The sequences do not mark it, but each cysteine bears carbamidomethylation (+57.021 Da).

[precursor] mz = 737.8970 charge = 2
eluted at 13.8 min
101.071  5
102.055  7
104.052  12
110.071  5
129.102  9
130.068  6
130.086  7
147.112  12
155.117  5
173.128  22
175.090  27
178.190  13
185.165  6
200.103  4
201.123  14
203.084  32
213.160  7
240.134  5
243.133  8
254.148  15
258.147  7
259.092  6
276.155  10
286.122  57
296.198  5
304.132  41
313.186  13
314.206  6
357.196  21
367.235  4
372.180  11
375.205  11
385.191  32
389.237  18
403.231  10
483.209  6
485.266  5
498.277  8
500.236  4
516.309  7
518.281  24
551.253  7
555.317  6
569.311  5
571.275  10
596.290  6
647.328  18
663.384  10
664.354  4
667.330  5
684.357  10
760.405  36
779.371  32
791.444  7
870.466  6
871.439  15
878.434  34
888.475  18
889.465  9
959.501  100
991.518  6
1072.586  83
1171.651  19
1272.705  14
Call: MATVLAQLEEIEK
P(correct): 0.99
Monoisotopic mass: 1473.7749 Da
Precursor mass error: +3.1 ppm
Backbone bonds with an ion: 10 of 12
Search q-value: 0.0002
Measured neutral mass: 1473.779 Da
Labelled peaks: 147.112 is y(1), 276.155 is y(2), 389.237 is y(3), 518.281 is y(4), 647.328 is y(5), 760.405 is y(6), 959.501 is y(8), 1072.586 is y(9), 1171.651 is y(10), 1272.705 is y(11), 203.084 is b(2), 304.132 is b(3), 129.102 is y(1)-18, 130.086 is y(1)-17, 258.147 is y(2)-18, 871.439 is y(7)-17, 286.122 is b(3)-18, 385.191 is b(4)-18, 498.277 is b(5)-18, 569.311 is b(6)-18, 175.090 is a(2), 173.128 is internal-TV-28, 185.165 is internal-VL-28, 200.103 is internal-AQ, 201.123 is internal-TV, 213.160 is internal-VL, 243.133 is internal-LE, 259.092 is internal-EE, 296.198 is internal-TVL-18, 313.186 is internal-LAQ, 314.206 is internal-TVL, 500.236 is internal-QLEE, 101.071 is Imm-Q, 102.055 is Imm-E, 104.052 is Imm-M

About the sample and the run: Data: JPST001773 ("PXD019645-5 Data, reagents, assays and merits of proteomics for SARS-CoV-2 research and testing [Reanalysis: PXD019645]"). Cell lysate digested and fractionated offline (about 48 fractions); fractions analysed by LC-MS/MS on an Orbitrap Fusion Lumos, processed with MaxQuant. Protease used: trypsin. For these measurements the instrument was Orbitrap Fusion Lumos.